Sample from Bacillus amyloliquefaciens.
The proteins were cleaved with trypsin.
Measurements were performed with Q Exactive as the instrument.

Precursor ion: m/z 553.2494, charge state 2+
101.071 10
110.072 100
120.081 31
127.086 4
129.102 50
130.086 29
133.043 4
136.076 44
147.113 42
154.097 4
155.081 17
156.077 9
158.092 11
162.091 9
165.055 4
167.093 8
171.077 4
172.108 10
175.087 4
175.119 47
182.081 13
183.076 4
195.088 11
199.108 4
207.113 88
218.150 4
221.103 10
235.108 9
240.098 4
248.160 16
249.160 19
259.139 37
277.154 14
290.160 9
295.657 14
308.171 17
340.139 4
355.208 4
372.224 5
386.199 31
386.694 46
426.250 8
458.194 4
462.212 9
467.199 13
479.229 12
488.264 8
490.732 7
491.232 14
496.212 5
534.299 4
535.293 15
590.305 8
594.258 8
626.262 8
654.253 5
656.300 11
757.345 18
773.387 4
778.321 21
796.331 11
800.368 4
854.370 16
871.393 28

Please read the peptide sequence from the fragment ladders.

The precursor m/z of 553.2494 at charge 2+ translates to a neutral mass of 1104.484 Da.

The y-ion series, read from the C-terminus, with a start of 19.018 (water plus a proton):
y1 147.113: +128.095 = K
y2 218.150: +71.037 = A
y3 355.208: +137.058 = H
y4 426.250: +71.042 = A
y6 656.300: +230.050 = possibly D + D
y7 757.345: +101.045 = T
y8 871.393: +114.048 = N
Step from the last y ion to MH+: 234.10 = a gap consistent with A + Y, or F + S, or H + P

These steps get as far as (234.10 Da)NT(230.050 Da)AHAK, leaving the gaps open.

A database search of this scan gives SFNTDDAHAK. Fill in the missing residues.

Gap 234.10 -> SF (234.100)
Gap 230.050 -> DD (230.054)
Whole peptide: calculated 1104.484 Da, measured 1104.484.

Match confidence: very high, 99%
Assignments:
110.072	H immonium
207.113	a2+
129.102	y1-H2O+
147.113	y1+
120.081	F immonium
130.086	y1-NH3+
871.393	y8+
757.345	y7+
854.370	y8-NH3+
656.300	y6+
235.108	b2+
426.250	y4+
355.208	y3+
218.150	y2+